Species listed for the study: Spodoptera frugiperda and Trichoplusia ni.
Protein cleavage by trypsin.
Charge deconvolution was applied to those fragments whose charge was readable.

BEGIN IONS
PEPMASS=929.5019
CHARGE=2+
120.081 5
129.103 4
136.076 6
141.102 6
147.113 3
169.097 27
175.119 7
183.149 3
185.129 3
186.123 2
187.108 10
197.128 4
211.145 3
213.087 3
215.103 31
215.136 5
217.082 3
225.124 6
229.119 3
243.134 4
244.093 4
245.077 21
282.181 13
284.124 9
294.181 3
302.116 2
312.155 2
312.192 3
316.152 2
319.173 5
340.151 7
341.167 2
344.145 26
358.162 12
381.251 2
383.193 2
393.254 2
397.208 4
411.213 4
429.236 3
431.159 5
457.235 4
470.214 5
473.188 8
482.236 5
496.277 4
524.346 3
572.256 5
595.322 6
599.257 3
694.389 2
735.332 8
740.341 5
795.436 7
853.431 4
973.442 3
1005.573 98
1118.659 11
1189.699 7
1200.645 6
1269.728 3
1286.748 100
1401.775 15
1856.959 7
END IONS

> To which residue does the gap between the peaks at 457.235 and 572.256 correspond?
A gap of 115.021 fits aspartate (D), residue mass 115.027.

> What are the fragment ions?
175.119 -> y1+ | 319.173 -> y3+ | 482.236 -> y4+ | 595.322 -> y5+ | 694.389 -> y6+ | 795.436 -> y7+ | 1005.573 -> y9+ | 1118.659 -> y10+ | 1189.699 -> y11+ | 1286.748 -> y12+ | 1401.775 -> y13+ | 215.103 -> b2+ | 344.145 -> b3+ | 457.235 -> b4+ | 572.256 -> b5+ | 740.341 -> b7+ | 853.431 -> b8+ | 1269.728 -> y12-NH3+ | 187.108 -> a2+ | 316.152 -> a3+ | 429.236 -> a4+ | 141.102 -> int. PA-CO | 169.097 -> int. PA | 183.149 -> int. LP-CO | 185.129 -> int. AL | 211.145 -> int. LP | 213.087 -> int. DP | 217.082 -> int. DE-CO | 225.124 -> int. EL-H2O | 229.119 -> int. LD | 243.134 -> int. EL | 245.077 -> int. DE | 282.181 -> int. PAL | 284.124 -> int. DPA | 294.181 -> int. PIT-H2O | 312.192 -> int. PIT | 340.151 -> int. DEL-H2O | 358.162 -> int. DEL | 397.208 -> int. LDPA | 473.188 -> int. DELD | 524.346 -> int. PITVL | 136.076 -> Y immonium

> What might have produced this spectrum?
VDELDPALPITVLYGSR - 99%

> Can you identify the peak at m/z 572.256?
m/z 572.256 is due to b5+, that is, the first 5 residues (VDELD), charge 1+.

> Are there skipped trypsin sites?
No, none.

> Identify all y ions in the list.
y1, y3, y4, y5, y6, y7, y9, y10, y11, y12 and y13.